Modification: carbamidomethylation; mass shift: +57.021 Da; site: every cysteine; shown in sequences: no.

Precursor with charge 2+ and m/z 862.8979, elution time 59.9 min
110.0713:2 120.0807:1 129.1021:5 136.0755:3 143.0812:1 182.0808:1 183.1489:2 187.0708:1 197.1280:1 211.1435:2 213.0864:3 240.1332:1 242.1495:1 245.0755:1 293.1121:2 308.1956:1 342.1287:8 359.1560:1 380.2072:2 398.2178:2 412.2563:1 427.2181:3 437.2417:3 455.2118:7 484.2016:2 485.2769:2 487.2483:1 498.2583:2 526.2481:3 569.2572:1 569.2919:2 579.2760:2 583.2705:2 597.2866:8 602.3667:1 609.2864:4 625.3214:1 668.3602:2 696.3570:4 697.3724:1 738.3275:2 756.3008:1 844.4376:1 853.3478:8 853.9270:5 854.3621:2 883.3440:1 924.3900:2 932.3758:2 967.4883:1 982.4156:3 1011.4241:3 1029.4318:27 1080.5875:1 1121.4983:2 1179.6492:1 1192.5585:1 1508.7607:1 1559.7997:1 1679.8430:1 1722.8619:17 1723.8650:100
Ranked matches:
* AAVPDEIPPLEGDEDAS (90%)
Formula: C73H113N17O31
Precursor mass error: +1.4 ppm
Bonds covered: 5 of 16
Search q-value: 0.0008
Taxon: Mus musculus
Neutral mass: 1723.781 Da
Peak identities: b2 at 143.0812; b3 at 242.1495; b6 at 583.2705; a7 at 668.3602; b7 at 696.3570; y9 at 932.3758; y10-H2O at 1011.4241; y10 at 1029.4318

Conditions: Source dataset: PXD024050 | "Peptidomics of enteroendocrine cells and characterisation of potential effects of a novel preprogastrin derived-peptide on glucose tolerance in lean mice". In terms of species, the sample is from Mus musculus. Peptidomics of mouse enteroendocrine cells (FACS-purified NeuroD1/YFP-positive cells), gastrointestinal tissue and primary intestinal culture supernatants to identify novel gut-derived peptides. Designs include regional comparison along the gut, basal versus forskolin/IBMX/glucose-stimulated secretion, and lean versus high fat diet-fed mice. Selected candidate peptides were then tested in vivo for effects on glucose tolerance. No digest: the peptides were measured without adding a protease. The mass spectrometer used for acquisition was Q Exactive.